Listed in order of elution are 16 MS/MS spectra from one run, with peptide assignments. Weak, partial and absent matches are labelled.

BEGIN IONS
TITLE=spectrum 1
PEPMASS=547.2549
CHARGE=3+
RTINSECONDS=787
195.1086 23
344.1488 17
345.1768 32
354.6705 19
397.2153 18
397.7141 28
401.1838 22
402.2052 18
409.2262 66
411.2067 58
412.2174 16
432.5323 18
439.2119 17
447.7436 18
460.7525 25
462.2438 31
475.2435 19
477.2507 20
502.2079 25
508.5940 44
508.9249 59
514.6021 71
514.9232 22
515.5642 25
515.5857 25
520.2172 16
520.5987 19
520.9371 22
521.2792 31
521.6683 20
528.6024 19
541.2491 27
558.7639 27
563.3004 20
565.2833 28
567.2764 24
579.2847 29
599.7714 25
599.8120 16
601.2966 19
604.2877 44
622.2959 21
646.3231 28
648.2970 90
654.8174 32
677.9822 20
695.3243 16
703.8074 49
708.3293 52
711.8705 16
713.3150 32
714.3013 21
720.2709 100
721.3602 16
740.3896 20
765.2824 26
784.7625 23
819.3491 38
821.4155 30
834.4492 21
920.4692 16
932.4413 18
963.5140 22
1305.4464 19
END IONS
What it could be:
1) SKEPHELVGSS(ph)PHR, probability 0.95
Formula: C66H107N22O25P
Protein: GON-4-like protein (GON4L, Q3T8J9)
Fragment annotation: 720.27: y6+ | 648.30: y11++ | 514.60: prec-H3PO4+++ | 409.23: y3+ | 411.21: b7++ | 708.33: b6+ | 703.81: y12-H2O++ | 819.35: y7+ | 345.18: b3+ | 821.42: b7+ | 579.28: b5+ | 565.28: y5-H3PO4+ | 541.25: prec-H2O+++ | 599.77: y10++ | 460.75: b8++ | 567.28: b11-H3PO4++ | 963.51: y9-H3PO4+ | 834.45: y8-H3PO4+ | 622.30: y6-H3PO4+ | 354.67: b6++ | 402.21: b7-H2O++ | 932.44: y8+ | 432.53: y11+++ | 721.36: y7-H3PO4+ | 920.47: b8+

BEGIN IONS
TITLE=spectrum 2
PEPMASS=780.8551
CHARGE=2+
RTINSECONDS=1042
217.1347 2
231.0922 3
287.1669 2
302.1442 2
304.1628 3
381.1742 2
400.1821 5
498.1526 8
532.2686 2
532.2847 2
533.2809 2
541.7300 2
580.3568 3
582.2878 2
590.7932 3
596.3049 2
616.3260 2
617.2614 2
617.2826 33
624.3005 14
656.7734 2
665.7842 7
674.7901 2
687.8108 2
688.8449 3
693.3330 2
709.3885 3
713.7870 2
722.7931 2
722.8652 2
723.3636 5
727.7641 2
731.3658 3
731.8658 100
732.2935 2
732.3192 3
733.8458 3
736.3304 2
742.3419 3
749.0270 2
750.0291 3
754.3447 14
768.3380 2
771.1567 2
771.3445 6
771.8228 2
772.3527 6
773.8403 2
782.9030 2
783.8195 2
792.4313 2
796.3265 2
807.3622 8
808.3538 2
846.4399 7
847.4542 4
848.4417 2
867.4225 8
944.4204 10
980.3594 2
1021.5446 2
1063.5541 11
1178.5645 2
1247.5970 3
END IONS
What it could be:
1) SKS(ph)DPVLHPSEER, probability 0.98
Formula: C62H102N19O26P
Protein: Endosomal transmembrane epsin interactor 1 (ENTREP1, Q15884)
Fragment annotation: 731.87: prec-H3PO4++ | 617.28: y5+ | 754.34: y6+ | 624.30: y11-H3PO4++ | 1063.55: y9+ | 944.42: b8+ | 867.42: y7+ | 807.36: b7+ | 498.15: b4+ | 846.44: b8-H3PO4+ | 772.35: prec-NH3++ | 400.18: b4-H3PO4+ | 1247.60: y11-H3PO4+ | 709.39: b7-H3PO4+ | 304.16: y2+ | 532.28: y9++ | 736.33: y6-H2O+ | 1178.56: y10+ | 596.30: b6-H3PO4+

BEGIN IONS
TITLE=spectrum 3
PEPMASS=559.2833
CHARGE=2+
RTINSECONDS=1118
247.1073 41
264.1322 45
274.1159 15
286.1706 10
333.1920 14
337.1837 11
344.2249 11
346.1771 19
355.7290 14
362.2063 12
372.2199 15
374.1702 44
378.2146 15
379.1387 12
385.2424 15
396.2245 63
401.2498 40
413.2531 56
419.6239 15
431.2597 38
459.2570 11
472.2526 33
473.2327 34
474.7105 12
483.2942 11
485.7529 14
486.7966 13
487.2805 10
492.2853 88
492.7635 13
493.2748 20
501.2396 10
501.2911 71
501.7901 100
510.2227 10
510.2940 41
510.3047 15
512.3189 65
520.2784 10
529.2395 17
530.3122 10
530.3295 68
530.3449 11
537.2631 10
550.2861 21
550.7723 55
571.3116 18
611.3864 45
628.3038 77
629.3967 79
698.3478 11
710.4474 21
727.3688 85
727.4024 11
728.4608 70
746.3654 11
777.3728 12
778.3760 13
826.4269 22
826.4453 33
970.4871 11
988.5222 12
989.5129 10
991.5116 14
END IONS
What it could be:
1) QYVVVSS(ph)KK, probability 0.85
2) QYVVVS(ph)SKK, probability 0.15
Formula: C47H81N12O17P
Protein: Rho-associated protein kinase 1 (ROCK1, Q13464)
Fragment annotation, assuming the first: 727.37: y6+ | 629.40: y6-H3PO4+ | 628.30: y5+ | 728.46: y7-H3PO4+ | 530.33: y5-H3PO4+ | 550.77: prec-NH3++ | 264.13: a2+ | 374.17: b3-NH3+ | 510.29: prec-H3PO4++ | 431.26: y4-H3PO4+ | 473.23: b4-NH3+ | 472.25: b4-H2O+ | 826.45: y7+ | 550.29: prec-H2O++ | 529.24: y4+ | 274.12: b2-H2O+ | 385.24: int. VVVS | 362.21: int. YVV | 344.22: y3-H3PO4+ | 989.51: y8+

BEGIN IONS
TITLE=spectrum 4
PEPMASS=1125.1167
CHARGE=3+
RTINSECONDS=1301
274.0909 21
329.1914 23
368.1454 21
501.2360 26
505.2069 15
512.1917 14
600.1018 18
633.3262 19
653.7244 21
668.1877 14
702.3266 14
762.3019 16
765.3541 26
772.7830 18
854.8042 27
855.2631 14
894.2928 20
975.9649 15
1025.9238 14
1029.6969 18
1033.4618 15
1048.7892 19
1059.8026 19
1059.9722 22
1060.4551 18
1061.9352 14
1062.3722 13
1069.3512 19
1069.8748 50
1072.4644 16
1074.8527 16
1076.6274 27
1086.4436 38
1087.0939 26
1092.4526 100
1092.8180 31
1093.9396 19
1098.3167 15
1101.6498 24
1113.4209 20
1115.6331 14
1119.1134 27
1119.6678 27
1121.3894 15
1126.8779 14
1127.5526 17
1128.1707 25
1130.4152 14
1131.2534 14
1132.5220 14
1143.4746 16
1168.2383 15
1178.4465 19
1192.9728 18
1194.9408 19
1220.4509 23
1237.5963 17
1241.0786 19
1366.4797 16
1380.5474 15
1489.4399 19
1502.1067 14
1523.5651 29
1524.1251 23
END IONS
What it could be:
1) LSLQHTQQNADGQEDGESERNSNS(ph)S(ph)GDPGR, probability 0.20
2) LSLQHTQQNADGQEDGESERNS(ph)NSS(ph)GDPGR, probability 0.15
3) LSLQHTQQNADGQEDGES(ph)ERNSNSS(ph)GDPGR, probability 0.10
4) LSLQHTQQNADGQEDGESERNS(ph)NS(ph)SGDPGR, probability 0.05
Fragment annotation, assuming the first: 1092.45: prec-H3PO4+++ | 501.24: y5+ | 329.19: y3+ | 653.72: y11++ | 702.33: b13-H2O++ | 1126.88: y20++ | 1025.92: b19-NH3++

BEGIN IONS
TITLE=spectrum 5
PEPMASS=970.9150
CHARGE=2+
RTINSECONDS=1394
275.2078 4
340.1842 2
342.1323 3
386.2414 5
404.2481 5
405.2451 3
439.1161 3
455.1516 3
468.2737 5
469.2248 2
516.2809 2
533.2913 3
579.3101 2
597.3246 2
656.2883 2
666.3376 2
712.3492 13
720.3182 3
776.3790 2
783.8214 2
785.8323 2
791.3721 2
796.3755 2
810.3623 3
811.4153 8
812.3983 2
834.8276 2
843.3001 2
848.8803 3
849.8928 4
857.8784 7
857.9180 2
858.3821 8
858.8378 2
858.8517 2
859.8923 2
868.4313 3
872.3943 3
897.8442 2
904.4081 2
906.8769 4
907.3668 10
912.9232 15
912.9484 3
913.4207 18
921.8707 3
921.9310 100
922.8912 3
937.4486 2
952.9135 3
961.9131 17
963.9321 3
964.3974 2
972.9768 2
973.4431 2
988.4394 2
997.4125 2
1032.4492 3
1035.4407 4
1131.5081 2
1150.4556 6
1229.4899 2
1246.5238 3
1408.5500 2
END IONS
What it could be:
1) VHFC(cam)S(ph)VPENEEDASLK, probability 0.90
Formula: C79H122N21O32PS
Protein: Protein Shroom3 (SHROOM3, Q8TF72)
Fragment annotation: 921.93: prec-H3PO4++ | 961.91: prec-H2O++ | 907.37: b7+ | 1150.46: b9+ | 533.29: y5+ | 848.88: b15-H3PO4++ | 872.39: y15-H3PO4++ | 1131.51: y10+ | 791.37: y7+ | 897.84: b15++ | 1408.55: b11+

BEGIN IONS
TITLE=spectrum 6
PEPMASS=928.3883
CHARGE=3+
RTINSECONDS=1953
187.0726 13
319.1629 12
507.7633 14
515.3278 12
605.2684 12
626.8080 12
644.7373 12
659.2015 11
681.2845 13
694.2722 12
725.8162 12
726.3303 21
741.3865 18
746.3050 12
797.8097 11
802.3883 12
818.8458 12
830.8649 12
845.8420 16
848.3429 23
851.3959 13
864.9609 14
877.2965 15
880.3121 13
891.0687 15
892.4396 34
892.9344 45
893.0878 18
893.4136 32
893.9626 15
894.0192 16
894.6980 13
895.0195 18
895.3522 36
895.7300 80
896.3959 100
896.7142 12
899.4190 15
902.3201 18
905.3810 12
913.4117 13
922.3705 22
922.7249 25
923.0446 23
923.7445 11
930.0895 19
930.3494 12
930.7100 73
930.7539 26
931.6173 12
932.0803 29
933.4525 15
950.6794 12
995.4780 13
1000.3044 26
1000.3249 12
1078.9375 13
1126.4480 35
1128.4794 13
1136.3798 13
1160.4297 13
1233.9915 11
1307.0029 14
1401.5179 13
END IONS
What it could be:
1) AGIPQHHPPMAQNLQYPDDS(ph)DDEK, probability 0.55
Fragment annotation: 895.73: prec-H3PO4+++ | 892.93: b16++ isotope | 892.44: b16++ | 1000.30: y8+ | 922.72: prec-NH3+++ | 741.39: b7+ | 902.32: y8-H3PO4+ | 802.39: b15-NH3++

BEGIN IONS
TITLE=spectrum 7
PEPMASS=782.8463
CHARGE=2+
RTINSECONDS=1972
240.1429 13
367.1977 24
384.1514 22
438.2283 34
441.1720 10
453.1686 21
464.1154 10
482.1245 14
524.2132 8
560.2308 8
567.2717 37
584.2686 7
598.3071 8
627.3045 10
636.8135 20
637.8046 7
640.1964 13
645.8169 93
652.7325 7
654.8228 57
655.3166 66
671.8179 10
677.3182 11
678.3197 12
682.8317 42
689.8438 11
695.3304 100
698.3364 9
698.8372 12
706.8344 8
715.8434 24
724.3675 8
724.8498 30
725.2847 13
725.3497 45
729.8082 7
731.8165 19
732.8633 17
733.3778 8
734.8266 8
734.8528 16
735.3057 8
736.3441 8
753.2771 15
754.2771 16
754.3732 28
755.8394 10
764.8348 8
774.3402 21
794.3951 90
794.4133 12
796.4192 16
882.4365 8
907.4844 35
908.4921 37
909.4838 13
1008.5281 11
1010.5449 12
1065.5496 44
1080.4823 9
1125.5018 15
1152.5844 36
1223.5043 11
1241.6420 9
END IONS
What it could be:
1) ASS(ph)SSGTIVQEAYGK, probability 0.60
2) ASSS(ph)SGTIVQEAYGK, probability 0.25
3) AS(ph)SSSGTIVQEAYGK, probability 0.10
Protein: Nesprin-2 (SYNE2, Q8WXH0)
Fragment annotation, assuming the first: 695.33: y6+ | 654.82: y13-H3PO4++ | 1065.55: y10+ | 567.27: y5+ | 908.49: y8+ isotope | 1152.58: y11+ | 907.48: y8+ | 438.23: y4+ | 367.20: y3+ | 774.34: prec-NH3++ | 753.28: b8-H2O+ | 482.12: b5-H2O+ | 640.20: b7-H2O+ | 794.41: y7+ | 698.84: y14-H3PO4++ isotope | 1008.53: y9+ | 677.32: y6-H2O+ | 698.34: y14-H3PO4++ | 560.23: b7-H3PO4+

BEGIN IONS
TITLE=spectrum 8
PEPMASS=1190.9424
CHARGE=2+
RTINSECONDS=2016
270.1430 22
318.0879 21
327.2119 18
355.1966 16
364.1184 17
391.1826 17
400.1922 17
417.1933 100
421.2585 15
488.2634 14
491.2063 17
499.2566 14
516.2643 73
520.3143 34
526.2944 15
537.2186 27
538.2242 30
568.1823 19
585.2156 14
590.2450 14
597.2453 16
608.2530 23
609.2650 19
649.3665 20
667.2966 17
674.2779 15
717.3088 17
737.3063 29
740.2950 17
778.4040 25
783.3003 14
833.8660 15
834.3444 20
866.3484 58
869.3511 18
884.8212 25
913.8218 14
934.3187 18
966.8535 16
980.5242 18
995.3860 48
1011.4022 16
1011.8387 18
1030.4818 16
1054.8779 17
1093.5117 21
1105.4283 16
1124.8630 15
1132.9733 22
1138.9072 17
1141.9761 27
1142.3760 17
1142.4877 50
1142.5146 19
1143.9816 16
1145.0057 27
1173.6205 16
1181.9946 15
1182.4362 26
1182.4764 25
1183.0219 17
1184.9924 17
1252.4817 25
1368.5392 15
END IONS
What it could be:
1) SSIEVS(ph)DDTDQEEEEAC(cam)MAR, probability 0.45
2) SSIEVSDDT(ph)DQEEEEAC(cam)MAR, probability 0.40
Protein: Myelin protein zero-like protein 3 (MPZL3, Q6UWV2)
Fragment annotation, assuming the first: 417.19: b4+ | 516.26: b5+ | 866.35: y7+ | 1142.49: prec-H3PO4++ isotope | 995.39: y8+ | 737.31: y6+ | 1141.98: prec-H3PO4++ | 537.22: y4+ | 1182.44: prec-NH3++ | 1252.48: y10+ | 608.25: y5+ | 270.14: b3-H2O+ | 1138.91: y19-NH3++ | 783.30: y13-H2O++

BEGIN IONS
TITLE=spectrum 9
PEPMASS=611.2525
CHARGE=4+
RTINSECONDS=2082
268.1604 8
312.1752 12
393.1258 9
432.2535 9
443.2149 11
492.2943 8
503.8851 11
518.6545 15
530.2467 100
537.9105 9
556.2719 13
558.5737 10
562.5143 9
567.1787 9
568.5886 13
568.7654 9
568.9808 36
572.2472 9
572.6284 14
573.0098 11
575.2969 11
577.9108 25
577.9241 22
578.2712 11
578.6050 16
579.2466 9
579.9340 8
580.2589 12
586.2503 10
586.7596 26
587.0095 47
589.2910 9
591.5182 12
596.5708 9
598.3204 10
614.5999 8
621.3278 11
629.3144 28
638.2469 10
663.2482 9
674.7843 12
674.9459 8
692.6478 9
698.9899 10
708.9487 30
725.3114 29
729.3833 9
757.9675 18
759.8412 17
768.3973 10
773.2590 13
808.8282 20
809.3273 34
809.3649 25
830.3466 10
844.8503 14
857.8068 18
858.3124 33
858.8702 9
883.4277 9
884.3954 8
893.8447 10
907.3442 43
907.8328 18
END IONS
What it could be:
1) GLFGQHGEREPS(ph)S(ph)GDVVSMHR, probability 0.90
Formula: C95H150N32O38P2S
Protein: G-protein coupled receptor 20 (GPR20, Q99678)
Fragment annotation: 530.25: y4+ | 587.01: prec-H3PO4++++ isotope | 907.34: b16++ | 858.31: b15++ isotope | 708.95: y18+++ | 629.31: y5+ | 586.76: prec-H3PO4++++ | 757.97: y19+++ | 857.81: b15++ | 312.18: y2+ | 443.21: y3+ | 638.25: b17+++

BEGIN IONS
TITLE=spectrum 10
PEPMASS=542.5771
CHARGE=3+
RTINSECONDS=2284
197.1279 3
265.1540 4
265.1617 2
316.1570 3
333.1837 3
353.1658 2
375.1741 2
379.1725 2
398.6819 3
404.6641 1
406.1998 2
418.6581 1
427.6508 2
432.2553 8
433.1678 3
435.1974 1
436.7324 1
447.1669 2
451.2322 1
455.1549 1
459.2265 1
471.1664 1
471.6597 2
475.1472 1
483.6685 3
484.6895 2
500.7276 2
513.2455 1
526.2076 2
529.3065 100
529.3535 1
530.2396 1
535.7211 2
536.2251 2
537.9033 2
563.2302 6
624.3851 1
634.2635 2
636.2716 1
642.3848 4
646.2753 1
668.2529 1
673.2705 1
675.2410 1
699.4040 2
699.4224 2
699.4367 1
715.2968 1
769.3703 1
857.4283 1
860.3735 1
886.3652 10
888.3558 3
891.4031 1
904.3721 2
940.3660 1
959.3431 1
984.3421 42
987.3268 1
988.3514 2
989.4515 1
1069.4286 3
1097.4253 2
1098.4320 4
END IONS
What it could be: unknown

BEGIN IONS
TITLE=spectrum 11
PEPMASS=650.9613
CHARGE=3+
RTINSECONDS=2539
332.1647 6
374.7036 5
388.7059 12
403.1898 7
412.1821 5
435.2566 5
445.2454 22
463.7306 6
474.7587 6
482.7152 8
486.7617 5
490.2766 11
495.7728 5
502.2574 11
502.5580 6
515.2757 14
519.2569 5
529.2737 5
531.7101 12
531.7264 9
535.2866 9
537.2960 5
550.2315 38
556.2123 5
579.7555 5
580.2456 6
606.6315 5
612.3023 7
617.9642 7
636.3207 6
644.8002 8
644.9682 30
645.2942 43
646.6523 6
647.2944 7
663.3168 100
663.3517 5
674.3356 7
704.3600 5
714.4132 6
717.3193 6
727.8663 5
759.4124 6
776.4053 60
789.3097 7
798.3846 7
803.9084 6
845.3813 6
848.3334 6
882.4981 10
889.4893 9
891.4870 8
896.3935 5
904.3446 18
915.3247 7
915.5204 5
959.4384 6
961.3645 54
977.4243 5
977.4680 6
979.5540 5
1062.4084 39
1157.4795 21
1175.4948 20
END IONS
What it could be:
1) HGSGPNIILTGDSS(ph)PGFSK, probability 0.70
2) HGSGPNIILTGDS(ph)SPGFSK, probability 0.20
Protein: CREB-regulated transcription coactivator 2 (CRTC2, Q53ET0)
Fragment annotation, assuming the first: 663.32: b7+ | 776.41: b8+ | 961.36: y9+ | 645.29: prec-NH3+++ | 1062.41: y10+ | 550.23: b6+ | 644.97: prec-H2O+++ | 445.25: b9++ | 1157.48: y11-H2O+ | 1175.49: y11+ | 904.34: y8+ | 515.28: b11-H2O++ | 531.71: y10++ | 388.71: b8++ | 889.49: b9+ | 535.29: y5+ | 482.72: y10-H3PO4++ | 644.80: y12++ | 789.31: y7+ | 332.16: b7++ | 495.77: b10++ | 486.76: b10-H2O++

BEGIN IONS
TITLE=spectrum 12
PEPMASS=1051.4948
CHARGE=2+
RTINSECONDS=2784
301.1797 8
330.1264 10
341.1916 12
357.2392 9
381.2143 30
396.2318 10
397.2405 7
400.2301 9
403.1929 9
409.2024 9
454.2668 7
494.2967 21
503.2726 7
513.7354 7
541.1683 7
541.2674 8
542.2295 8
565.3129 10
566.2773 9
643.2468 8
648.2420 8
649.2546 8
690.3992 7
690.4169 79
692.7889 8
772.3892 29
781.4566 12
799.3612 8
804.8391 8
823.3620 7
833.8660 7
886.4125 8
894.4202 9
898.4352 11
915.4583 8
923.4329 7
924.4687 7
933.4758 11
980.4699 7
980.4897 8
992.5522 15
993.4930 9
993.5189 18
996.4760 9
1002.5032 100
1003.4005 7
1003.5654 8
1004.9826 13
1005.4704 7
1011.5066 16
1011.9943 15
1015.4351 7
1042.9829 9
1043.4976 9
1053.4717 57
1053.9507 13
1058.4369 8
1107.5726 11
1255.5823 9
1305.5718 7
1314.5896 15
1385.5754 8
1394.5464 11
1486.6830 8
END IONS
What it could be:
1) AQDTISRGS(ph)DDSVPVISFK, probability 0.85
Formula: C86H141N24O35P
Protein: Ribosomal protein S6 kinase delta-1 (RPS6KC1, Q96S38)
Fragment annotation: 1002.50: prec-H3PO4++ | 690.42: y6+ | 381.21: y3+ | 772.39: b7+ | 494.30: y4+ | 1314.59: b13-H3PO4+ | 1394.55: b13-H2O+ | 898.44: b9-H3PO4+ | 1255.58: y11-H2O+ | 1042.98: prec-NH3++ | 894.42: y16++ | 804.84: b15++ | 1486.68: y13+ | 648.24: b12-H2O++ | 397.24: int. PVIS

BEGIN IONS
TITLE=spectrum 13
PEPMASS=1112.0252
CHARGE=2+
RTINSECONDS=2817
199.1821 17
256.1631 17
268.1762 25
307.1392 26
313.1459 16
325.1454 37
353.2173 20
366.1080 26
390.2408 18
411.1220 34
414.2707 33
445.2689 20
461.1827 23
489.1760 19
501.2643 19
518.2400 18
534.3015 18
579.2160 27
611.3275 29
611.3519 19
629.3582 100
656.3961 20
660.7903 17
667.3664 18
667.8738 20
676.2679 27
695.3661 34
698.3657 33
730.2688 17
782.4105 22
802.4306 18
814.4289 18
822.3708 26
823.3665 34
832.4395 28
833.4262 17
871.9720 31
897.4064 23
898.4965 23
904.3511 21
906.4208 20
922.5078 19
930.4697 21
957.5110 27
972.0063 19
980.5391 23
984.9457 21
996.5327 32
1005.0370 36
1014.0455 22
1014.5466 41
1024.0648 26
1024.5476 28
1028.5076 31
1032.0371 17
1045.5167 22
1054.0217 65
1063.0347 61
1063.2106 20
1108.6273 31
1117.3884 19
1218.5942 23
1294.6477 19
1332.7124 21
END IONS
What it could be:
1) S(ph)PTLSQVHSPLVTS(ph)PSANLK, probability 0.80
2) S(ph)PTLSQVHSPLVT(ph)SPSANLK, probability 0.05
Protein: B-cell CLL/lymphoma 9-like protein (BCL9L, Q86UU0)
Fragment annotation, assuming the first: 629.36: y6+ | 1063.03: prec-H3PO4++ | 695.37: b7-H3PO4+ | 698.37: y7-H3PO4+ | 1108.63: y11-H3PO4+ | 1028.51: y19++ | 832.44: b8-H3PO4+ | 676.27: b6-H2O+ | 366.11: b3+ | 461.18: b4-H2O+ | 897.41: y8+ | 898.50: y9-H3PO4+ | 1332.71: y13-H3PO4+ | 445.27: y4+ | 611.35: y6-H2O+

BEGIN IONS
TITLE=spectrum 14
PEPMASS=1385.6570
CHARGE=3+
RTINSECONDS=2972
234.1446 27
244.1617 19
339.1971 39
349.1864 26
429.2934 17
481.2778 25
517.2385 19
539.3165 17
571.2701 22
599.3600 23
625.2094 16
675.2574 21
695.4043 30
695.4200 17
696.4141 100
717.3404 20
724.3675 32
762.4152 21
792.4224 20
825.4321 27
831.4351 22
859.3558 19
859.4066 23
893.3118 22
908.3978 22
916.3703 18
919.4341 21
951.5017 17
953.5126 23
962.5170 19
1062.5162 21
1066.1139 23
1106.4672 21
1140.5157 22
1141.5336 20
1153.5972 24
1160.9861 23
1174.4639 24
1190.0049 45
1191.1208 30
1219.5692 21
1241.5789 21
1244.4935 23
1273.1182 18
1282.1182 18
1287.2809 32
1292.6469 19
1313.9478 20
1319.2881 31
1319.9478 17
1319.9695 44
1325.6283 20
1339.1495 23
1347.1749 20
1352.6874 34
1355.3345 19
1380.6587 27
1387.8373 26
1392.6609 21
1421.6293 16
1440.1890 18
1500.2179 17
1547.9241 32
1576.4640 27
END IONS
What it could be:
1) VTPLQSPIDKPSDSLSIGNGDNSQQISNSDTPS(ph)PPPGLSK, probability 0.35
2) VTPLQSPIDKPSDSLSIGNGDNSQQISNSDT(ph)PSPPPGLSK, probability 0.20
Fragment annotation, assuming the first: 339.20: y7-H2O++ | 724.37: b14-H2O++ | 695.40: y7+ | 234.14: y2+ | 908.40: y17-NH3++ | 962.52: y10-H3PO4+ | 539.32: b5+ | 951.50: b9+

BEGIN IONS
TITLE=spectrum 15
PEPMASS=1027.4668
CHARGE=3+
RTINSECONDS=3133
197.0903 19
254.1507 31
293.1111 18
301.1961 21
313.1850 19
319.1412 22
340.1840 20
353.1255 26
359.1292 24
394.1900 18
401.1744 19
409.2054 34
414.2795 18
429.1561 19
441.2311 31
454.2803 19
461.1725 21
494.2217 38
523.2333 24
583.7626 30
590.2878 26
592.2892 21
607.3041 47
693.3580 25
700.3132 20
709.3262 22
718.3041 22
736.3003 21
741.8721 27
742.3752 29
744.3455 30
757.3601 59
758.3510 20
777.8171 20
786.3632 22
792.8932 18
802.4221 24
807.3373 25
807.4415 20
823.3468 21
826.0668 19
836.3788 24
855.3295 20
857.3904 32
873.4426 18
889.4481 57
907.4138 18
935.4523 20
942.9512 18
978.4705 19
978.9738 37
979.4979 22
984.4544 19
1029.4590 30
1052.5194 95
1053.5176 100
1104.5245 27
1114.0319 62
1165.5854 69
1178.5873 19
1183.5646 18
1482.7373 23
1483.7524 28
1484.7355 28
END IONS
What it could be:
1) MSSAIS(ph)PTPEISSETPGYIYSSNFHAVK, probability 0.40
2) MSSAISPTPEISSET(ph)PGYIYSSNFHAVK, probability 0.15
3) MSS(ph)AISPTPEISSETPGYIYSSNFHAVK, probability 0.10
4) MS(ph)SAISPTPEISSETPGYIYSSNFHAVK, probability 0.05
Fragment annotation, assuming the first: 1053.52: y9+ isotope | 1052.52: y9+ | 1165.59: y10+ | 757.36: b8-H3PO4+ | 889.45: y8+ | 441.23: int. TPEI | 742.38: y13++ isotope | 1483.75: y13+ isotope | 741.87: y13++ | 1104.52: y20-H2O++ | 693.36: y12++ | 802.42: y7+ | 1482.74: y13+ | 340.18: int. PEI | 855.33: b8+ | 935.45: y17-NH3++ | 454.28: y4+ | 1183.56: b12-H3PO4+

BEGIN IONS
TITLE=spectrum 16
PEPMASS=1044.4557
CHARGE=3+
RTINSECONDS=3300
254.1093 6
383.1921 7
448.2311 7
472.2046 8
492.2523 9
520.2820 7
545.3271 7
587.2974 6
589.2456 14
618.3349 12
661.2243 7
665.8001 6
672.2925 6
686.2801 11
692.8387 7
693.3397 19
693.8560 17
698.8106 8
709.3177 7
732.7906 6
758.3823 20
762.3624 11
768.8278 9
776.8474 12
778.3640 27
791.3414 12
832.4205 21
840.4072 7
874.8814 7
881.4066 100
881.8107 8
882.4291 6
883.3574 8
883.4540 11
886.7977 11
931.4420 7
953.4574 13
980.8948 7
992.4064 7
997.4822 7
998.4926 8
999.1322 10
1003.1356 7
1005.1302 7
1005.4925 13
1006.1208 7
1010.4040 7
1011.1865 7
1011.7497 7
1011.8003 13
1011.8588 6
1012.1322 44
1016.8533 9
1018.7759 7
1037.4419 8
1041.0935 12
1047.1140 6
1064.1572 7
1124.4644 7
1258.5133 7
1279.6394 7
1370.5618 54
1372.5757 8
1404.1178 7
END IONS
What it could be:
1) SPGHILC(cam)C(cam)EC(cam)GVPIS(ph)PNPANIC(cam)VAC(cam)LR, probability 0.90
Formula: C126H208N39O42PS5
Protein: 60S ribosomal export protein NMD3 (NMD3, Q96D46)
Fragment annotation: 881.41: y15++ | 1370.56: b12+ | 778.36: y6+ | 832.42: y15-H3PO4++ | 1005.49: y8+ | 1011.80: prec-H3PO4+++ | 618.33: y5+ | 492.25: b5+ | 383.19: b7++ | 692.84: y12++ | 448.23: y3+ | 587.30: y10++

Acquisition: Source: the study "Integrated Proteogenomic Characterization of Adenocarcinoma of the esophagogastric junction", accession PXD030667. Taxonomy: Homo sapiens. The digesting enzyme was trypsin. Run on autoflex.